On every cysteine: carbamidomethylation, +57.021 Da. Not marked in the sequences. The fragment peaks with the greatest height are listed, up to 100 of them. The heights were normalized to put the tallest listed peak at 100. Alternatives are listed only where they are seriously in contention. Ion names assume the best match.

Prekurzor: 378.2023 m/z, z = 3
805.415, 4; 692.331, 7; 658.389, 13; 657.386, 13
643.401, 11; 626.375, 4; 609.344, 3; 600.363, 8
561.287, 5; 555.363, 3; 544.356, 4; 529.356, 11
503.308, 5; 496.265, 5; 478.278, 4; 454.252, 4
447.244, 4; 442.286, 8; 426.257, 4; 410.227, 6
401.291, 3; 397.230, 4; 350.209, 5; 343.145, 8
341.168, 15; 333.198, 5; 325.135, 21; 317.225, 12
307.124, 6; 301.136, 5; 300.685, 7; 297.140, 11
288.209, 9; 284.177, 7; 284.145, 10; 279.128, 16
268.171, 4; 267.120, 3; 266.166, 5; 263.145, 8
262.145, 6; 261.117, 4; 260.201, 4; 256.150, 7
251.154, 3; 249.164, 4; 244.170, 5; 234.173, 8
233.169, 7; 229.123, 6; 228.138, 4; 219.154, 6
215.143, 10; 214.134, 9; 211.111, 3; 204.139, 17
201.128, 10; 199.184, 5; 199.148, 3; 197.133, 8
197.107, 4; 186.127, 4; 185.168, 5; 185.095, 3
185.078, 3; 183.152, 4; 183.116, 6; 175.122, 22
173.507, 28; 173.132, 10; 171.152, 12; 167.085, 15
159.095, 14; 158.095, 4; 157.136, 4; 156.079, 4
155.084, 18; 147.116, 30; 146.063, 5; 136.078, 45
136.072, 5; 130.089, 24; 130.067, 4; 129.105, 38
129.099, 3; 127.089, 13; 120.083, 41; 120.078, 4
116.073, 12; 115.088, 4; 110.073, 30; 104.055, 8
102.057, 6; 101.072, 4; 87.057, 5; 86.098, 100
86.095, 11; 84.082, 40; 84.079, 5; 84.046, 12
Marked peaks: 147.116 (y1), 284.177 (y2), 447.244 (y3), 561.287 (y4), 692.331 (y5), 805.415 (y6), 199.148 (b2), 129.105 (y1-18), 130.089 (y1-17), 266.166 (y2-18), 171.152 (a2), 84.046 (imm(E-18)), 84.082 (imm(K-17)), 86.098 (imm(L/I)), 87.057 (imm(N)), 102.057 (imm(E)), 104.055 (imm(M)), 110.073 (imm(H)), 136.078 (imm(Y))
Interpretation: VVELMNYHK
Confidence in the match: near certain
Elemental formula: C51H81N13O14S | Monoisotopic mass: 1131.5747 Da | Precursor error: +9.2 ppm | Backbone bonds with an ion: 7 of 8 | Protein match: Inositol hexakisphosphate and diphosphoinositol-pentakisphosphate kinase (VIP1, Q06685) | Taxon: Saccharomyces cerevisiae | Residues the ladder does not order: none

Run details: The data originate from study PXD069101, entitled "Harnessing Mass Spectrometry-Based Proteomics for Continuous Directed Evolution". The biological material was derived from Saccharomyces cerevisiae. Experimental condition: method: nano C18 LC, Orbitrap Fusion DDA, label-free. Peptides were produced with trypsin as the protease. Dissociation method: HCD.